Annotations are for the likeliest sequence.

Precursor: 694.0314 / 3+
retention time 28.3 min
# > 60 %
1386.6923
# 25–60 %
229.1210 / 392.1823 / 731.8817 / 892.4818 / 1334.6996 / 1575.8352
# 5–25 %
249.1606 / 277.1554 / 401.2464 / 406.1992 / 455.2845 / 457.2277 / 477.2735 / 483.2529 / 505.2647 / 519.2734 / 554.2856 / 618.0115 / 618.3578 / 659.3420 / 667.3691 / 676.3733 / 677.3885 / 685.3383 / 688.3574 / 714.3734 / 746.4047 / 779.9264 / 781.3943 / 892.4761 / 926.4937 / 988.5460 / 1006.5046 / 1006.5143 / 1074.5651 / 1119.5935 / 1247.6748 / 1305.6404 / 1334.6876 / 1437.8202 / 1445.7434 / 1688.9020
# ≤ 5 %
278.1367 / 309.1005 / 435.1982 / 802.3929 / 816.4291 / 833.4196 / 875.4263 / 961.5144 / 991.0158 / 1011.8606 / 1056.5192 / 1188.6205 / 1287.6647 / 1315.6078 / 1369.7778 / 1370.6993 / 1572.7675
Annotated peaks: 1575.84 y15, 392.18 b3, 731.88 y14++, 229.12 b2, 505.26 b4, 1119.59 y11, 618.36 b5, 1006.51 y10, 554.29 y6, 1445.74 y14-NH3, 926.49 y17++, 1688.90 y16, 1334.69 y13, 519.27 int EYLL, 483.25 y5, 746.40 b6, 277.16 int YL, 1247.67 y12, 892.48 y9, 477.27 a4, 406.20 int EYL, 667.37 y7, 688.36 parent-NH3+++, 1074.57 b9, 249.16 int YL-CO, 779.93 y15-NH3++, 659.34 y13-NH3++, 961.51 b8, 1188.62 b10, 833.42 b7, 816.43 b7-NH3, 875.43 y9-NH3, 991.02 y18++
Sequence: VEYLLQSQINPQLAGHGGR
Probability correct: 99%
Intensity explained: 60%
Bond coverage: 13 of 18
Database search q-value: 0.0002
From protein: Fe/S biogenesis protein NfuA (nfuA, A6TF37)
Residues: 111-129
Organism: Klebsiella pneumoniae
Residues the ladder does not order: P11-Q12, G15-R19

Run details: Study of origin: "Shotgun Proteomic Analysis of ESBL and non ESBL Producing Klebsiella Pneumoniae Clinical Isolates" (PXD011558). Sample source (organism): Klebsiella pneumoniae subsp. pneumoniae KP5-1. Digestion was done with trypsin. Acquired on TripleTOF 5600.